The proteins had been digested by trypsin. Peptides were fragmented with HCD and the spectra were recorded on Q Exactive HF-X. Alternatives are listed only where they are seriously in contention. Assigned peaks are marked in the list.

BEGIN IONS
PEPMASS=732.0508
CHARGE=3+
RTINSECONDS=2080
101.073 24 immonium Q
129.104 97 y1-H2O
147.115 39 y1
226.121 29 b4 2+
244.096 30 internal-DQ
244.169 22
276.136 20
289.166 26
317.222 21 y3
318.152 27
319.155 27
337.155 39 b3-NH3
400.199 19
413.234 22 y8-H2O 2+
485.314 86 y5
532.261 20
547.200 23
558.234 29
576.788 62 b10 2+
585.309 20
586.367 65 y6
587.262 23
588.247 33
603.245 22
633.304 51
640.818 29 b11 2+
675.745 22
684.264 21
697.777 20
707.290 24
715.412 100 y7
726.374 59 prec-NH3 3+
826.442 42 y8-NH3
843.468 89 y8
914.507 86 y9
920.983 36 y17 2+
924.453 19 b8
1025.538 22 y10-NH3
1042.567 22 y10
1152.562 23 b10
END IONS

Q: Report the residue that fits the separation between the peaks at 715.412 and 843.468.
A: With a residue mass of 128.059, glutamine (Q) matches the gap of 128.056.

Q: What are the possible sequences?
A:
#1 [Gln->pyro-Glu]-QNKPSKEELDQAQETPAGIK	99%

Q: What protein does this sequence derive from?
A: RNA polymerase sigma factor SigA (rpoD, A0AB35G0F0, Leuconostoc gelidum), residues 135 to 154.

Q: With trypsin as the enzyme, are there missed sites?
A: 1, after K6.

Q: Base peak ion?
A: What appears at m/z 715.412 is y7, namely the last 7 residues (ETPAGIK), charge 1+.

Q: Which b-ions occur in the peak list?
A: b4, b8, b10 and b11.